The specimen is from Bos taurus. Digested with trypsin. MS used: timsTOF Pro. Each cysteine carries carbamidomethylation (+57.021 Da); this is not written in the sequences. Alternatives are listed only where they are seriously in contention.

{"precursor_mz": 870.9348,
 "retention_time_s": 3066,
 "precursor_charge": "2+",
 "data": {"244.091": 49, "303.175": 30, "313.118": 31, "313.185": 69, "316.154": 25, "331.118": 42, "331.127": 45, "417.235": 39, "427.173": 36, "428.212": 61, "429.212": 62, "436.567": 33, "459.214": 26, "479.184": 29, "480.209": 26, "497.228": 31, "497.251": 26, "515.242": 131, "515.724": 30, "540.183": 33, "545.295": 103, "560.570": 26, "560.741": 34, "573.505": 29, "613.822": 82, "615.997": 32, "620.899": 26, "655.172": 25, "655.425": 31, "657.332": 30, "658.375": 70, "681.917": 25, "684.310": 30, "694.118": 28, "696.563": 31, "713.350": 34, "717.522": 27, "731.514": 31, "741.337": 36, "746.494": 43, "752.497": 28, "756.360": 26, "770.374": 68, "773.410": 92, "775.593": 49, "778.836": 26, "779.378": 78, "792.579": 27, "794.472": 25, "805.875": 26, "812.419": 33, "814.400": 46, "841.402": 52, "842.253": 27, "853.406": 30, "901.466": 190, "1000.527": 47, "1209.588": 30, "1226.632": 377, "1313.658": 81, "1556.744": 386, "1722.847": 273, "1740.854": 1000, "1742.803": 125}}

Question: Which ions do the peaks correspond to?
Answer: 313.185 [b3], 428.212 [b4], 497.228 [b5-H2O], 515.242 [b5], 545.295 [y4], 613.822 [y10^2], 657.332 [y11^2], 658.375 [y5], 741.337 [b7], 773.410 [y6], 805.875 [y14-NH3^2], 814.400 [y14^2], 901.466 [y7], 1000.527 [y8], 1209.588 [y10-NH3], 1226.632 [y10], 1313.658 [y11], 1556.744 [y13], 1740.854 [prec]

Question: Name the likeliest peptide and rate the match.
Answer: LAQDSPEVQDLQLER (confident, 99%)

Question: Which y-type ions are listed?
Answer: y4, y5, y6, y7, y8, y10, y11, y13 and y14.

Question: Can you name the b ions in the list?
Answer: b3, b4, b5 and b7.

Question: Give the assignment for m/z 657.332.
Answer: The signal at m/z 657.332 corresponds to y11^2, namely the last 11 residues (SPEVQDLQLER), charge 2+.

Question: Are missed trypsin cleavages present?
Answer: It has none.